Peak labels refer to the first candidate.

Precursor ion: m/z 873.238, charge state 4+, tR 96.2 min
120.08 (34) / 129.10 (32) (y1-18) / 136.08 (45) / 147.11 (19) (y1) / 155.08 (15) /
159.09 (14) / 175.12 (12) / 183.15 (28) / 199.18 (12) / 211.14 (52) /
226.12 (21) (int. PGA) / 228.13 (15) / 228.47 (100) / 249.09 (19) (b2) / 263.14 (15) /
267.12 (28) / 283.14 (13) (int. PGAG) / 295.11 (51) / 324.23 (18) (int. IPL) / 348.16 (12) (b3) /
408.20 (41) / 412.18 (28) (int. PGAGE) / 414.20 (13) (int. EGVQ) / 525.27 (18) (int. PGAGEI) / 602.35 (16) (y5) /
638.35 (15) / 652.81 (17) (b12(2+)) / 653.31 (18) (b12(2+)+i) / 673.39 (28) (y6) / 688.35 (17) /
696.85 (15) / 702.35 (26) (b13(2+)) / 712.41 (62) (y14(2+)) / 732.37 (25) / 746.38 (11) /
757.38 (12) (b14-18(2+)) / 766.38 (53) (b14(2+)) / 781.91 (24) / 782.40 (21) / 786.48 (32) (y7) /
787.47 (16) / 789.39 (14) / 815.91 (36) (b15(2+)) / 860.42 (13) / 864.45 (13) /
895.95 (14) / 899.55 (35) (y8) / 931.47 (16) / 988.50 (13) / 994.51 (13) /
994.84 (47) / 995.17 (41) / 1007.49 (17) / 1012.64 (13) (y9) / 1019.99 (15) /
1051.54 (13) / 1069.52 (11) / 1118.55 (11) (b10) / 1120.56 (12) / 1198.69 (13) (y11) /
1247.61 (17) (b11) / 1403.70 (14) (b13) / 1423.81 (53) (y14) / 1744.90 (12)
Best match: TM(+15.99)VSQQEKGIEGVQVIPLIPGAGEIIIADNIIK [high]
Modified residues: oxidation on M2 | Monoisotopic mass: 3488.9164 Da

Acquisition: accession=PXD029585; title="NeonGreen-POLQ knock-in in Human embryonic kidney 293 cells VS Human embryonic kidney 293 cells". Biological source: Homo sapiens. The sample: strain: HEK-293T; material: nuclear extract; extract: mNeonGreen-Trap immunoprecipitation. Proteins were cut into peptides with trypsin. The measurements used Orbitrap Exploris 480 as the mass spectrometer and HCD for fragmentation.